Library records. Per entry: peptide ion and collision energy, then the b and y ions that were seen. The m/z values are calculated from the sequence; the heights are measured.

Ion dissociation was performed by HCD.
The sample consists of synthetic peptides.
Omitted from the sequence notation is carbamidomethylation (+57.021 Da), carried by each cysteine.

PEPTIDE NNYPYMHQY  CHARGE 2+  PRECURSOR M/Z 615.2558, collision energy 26
182.081|4 y1
229.093|57 b2
310.140|3 y2
392.156|29 b3
419.681|7 y6^2+
447.199|9 y3
501.213|8 y7^2+
524.719|2 b8^2+
578.239|5 y4
741.302|11 y5
838.355|100 y6
1001.419|28 y7

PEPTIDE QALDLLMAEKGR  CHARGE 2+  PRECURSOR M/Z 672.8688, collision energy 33
175.119|23 y1
200.103|26 b2
232.140|11 y2
313.187|13 b3
360.235|22 y3
402.723|7 y7^2+
428.214|15 b4
459.265|11 y8^2+
489.278|21 y4
516.779|6 y9^2+
541.298|7 b5
560.315|53 y5
573.321|11 y10^2+
608.840|14 y11^2+
691.356|100 y6
785.423|4 b7
804.440|81 y7
917.524|49 y8
1032.551|60 y9
1145.635|43 y10
1216.672|10 y11

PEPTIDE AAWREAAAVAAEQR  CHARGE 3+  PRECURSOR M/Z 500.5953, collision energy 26
143.081|7 b2
175.119|4 y1
216.614|1 y3^2+
252.132|3 y4^2+
287.651|10 y5^2+
303.178|14 y2
307.656|1 b5^2+
337.185|8 y6^2+
343.174|4 b6^2+
372.704|1 y7^2+
378.693|11 b7^2+
408.222|1 y8^2+
414.212|24 b8^2+
432.220|24 y3
463.746|13 b9^2+
485.262|3 b4
499.264|6 b10^2+
503.257|64 y4
534.783|1 b11^2+
574.294|100 y5
586.313|2 y11^2+
614.305|3 b5
673.363|17 y6
679.352|12 y12^2+
685.342|8 b6
714.871|2 y13^2+
744.400|6 y7
756.379|21 b7
815.437|2 y8
827.416|62 b8
926.484|14 b9
997.521|2 b10

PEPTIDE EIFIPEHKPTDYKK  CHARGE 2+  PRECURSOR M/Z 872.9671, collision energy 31
147.113|3 y1
243.134|54 b2
275.208|7 y2
390.202|69 b3
438.271|15 y3
503.286|6 b4
508.780|6 y8^2+
553.298|1 y4
573.301|1 y9^2+
621.828|49 y10^2+
654.335|1 b11^2+
654.346|1 y5
678.370|11 y11^2+
729.382|1 b6
735.867|1 b12^2+
751.398|34 y6
751.904|9 y12^2+
799.914|7 b13^2+
808.446|3 y13^2+
866.441|2 b7
879.493|11 y7
994.536|6 b8
1016.552|10 y8
1145.595|4 y9
1242.648|100 y10
1307.663|7 b11
1355.732|5 y11
1470.726|2 b12
1502.800|4 y12

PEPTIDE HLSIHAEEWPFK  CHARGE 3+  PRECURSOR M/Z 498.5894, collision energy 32
147.113|55 y1
251.150|52 b2
294.181|27 y2
294.666|80 b5^2+
330.185|20 b6^2+
338.182|22 b3
391.234|77 y3
394.706|31 b7^2+
451.266|47 b4
459.227|100 b8^2+
522.251|33 y8^2+
552.267|63 b9^2+
577.313|20 y4
578.793|3 y9^2+
588.325|12 b5
600.793|23 b10^2+
622.309|13 y10^2+
659.362|7 b6
674.328|2 b11^2+
678.851|18 y11^2+
706.356|12 y5
788.405|4 b7
835.398|22 y6
906.436|41 y7
917.448|24 b8
1043.495|5 y8
1103.527|10 b9

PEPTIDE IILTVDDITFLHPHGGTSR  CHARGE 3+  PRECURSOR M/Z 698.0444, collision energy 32
175.119|14 y1
227.175|55 b2
340.259|5 b3
356.180|4 y7^2+
424.710|5 y8^2+
477.242|12 y5
605.310|16 y11^2+
614.300|6 y6
661.852|16 y12^2+
711.353|100 y7
719.365|11 y13^2+
776.879|24 y14^2+
826.413|18 y15^2+
848.412|45 y8
876.937|37 y16^2+
933.479|36 y17^2+
961.496|17 y9
1108.565|10 y10
1209.612|16 y11

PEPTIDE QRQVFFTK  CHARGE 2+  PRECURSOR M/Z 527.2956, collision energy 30
147.113|78 y1
248.160|98 y2
256.651|7 b4^2+
285.167|8 b2
330.185|15 b5^2+
395.229|34 y3
403.719|7 b6^2+
413.226|8 b3
454.243|12 b7^2+
463.266|1 y7^2+
512.294|48 b4
542.297|20 y4
641.366|7 y5
659.362|96 b5
769.424|7 y6
806.431|100 b6
907.478|45 b7

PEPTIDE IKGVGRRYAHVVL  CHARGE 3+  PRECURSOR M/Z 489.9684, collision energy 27
132.102|8 y1
231.170|13 y2
242.186|1 b2
330.239|1 y3
384.254|1 b7^2+
501.304|1 b9^2+
569.833|67 b10^2+
585.349|1 y10^2+
613.859|37 y11^2+
619.367|100 b11^2+
668.902|27 b12^2+
677.907|21 y12^2+

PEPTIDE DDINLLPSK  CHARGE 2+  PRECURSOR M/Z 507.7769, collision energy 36
147.113|10 y1
231.061|15 b2
234.145|17 y2
331.198|100 y3
344.145|5 b3
444.282|17 y4
458.188|5 b4
557.366|6 y5
571.272|4 b5
671.409|14 y6
784.493|3 y7

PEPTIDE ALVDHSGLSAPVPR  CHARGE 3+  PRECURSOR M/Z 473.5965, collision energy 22
175.119|1 y1
185.128|11 b2
234.650|55 y4^2+
270.169|7 y5^2+
272.172|10 y2
284.197|1 b3
313.685|2 y6^2+
340.672|1 b7^2+
371.240|3 y3
397.214|2 b8^2+
440.730|8 b9^2+
468.293|100 y4
476.248|5 b10^2+
510.783|4 y10^2+
524.775|1 b11^2+
536.283|1 b5
539.330|9 y5
568.296|7 y11^2+
617.831|55 y12^2+
623.315|1 b6
626.362|13 y6
674.373|4 y13^2+
680.336|6 b7
793.420|12 b8
796.468|1 y8
880.452|9 b9
883.500|1 y9
951.489|9 b10

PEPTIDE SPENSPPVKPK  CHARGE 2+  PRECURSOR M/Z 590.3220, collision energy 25
147.113|2 y1
185.092|21 b2
244.166|91 y2
314.135|25 b3
333.221|1 y6^2+
372.261|28 y3
428.178|25 b4
433.758|3 y8^2+
471.329|1 y4
498.280|25 y9^2+
515.210|53 b5
517.269|4 b10^2+
546.806|50 y10^2+
568.382|13 y5
612.262|3 b6
665.434|100 y6
752.466|32 y7
808.384|24 b8
866.509|32 y8
936.479|35 b9
995.552|20 y9
1033.531|1 b10